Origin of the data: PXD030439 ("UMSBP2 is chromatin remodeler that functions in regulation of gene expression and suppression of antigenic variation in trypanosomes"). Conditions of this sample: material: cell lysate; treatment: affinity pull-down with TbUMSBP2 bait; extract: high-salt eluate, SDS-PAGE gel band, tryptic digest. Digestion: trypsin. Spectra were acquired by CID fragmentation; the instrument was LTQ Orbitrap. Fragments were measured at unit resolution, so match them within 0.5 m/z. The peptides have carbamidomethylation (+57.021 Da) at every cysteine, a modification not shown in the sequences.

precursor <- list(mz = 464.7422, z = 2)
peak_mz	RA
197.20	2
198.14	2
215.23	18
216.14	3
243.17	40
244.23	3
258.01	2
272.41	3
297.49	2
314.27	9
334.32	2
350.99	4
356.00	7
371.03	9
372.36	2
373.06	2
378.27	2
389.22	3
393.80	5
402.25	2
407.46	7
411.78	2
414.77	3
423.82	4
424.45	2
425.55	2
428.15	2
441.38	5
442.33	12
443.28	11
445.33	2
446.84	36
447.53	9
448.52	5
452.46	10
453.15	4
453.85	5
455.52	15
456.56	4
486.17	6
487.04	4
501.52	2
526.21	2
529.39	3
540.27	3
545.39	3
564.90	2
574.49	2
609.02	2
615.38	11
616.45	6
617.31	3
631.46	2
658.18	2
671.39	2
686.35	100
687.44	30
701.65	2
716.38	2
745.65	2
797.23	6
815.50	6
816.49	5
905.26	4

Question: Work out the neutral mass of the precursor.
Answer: 927.470 Da, calculated as (m/z − 1.00728) × 2.

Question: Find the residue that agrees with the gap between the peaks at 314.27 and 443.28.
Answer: For a gap of 129.01, the match is glutamate (E), with residue mass 129.04.

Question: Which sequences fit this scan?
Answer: IEAEDVPR
Confidence: very strong, 99%

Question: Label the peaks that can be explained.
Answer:
- 686.35: y6+
- 243.17: b2+
- 687.44: y6+ M+1
- 215.23: a2+
- 455.52: prec-H2O++
- 443.28: b4+
- 615.38: y5+
- 314.27: b3+
- 815.50: y7+
- 540.27: b5-H2O+

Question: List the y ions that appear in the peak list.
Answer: y5, y6 and y7.

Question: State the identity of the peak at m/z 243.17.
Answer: The ion observed at m/z 243.17 is b2+. It represents the first 2 residues (IE), charge 1+.

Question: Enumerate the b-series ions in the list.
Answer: b2, b3 and b4.